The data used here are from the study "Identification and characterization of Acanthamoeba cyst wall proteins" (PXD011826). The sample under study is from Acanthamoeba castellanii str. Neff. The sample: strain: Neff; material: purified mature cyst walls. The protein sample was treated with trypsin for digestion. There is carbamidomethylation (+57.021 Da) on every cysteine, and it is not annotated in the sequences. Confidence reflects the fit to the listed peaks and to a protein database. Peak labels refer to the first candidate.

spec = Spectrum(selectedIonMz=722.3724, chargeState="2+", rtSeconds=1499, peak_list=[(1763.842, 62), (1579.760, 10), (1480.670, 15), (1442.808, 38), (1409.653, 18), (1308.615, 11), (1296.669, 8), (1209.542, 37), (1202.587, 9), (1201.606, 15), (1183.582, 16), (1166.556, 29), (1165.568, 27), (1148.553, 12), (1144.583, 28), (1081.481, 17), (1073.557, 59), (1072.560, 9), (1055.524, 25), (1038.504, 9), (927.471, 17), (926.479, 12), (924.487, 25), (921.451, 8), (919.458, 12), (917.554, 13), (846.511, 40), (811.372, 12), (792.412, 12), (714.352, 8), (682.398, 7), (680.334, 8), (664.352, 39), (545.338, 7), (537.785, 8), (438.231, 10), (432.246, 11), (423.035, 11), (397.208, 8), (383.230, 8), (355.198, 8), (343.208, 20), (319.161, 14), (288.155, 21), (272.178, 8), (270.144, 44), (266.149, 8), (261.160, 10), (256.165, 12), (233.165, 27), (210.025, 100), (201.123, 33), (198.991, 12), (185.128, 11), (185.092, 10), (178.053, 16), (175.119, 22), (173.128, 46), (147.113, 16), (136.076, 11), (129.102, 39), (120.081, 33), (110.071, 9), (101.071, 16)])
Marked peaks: 147.113 = y1+ | 319.161 = y3+ | 432.246 = y4+ | 927.471 = y8+ | 1055.524 = y9+ | 1183.582 = y10+ | 1296.669 = y11+ | 261.160 = b2+ | 129.102 = y1-H2O+ | 1038.504 = y9-NH3+ | 1166.556 = y10-NH3+ | 1165.568 = b10-NH3+ | 233.165 = a2+ | 101.071 = immonium Q | 110.071 = immonium H | 120.081 = immonium F
Hits:
1. FLQQNMHLLGDK (very strong)
Molecular formula: C64H102N18O18S | Bond coverage: 7 of 11 | Source protein: CBS domain containing protein (ACA1_382260, L8GVX6) | Organism: Acanthamoeba castellanii | Precursor neutral mass: 1442.730 Da | Residues whose order the peaks leave open: N5-L8, G10-D11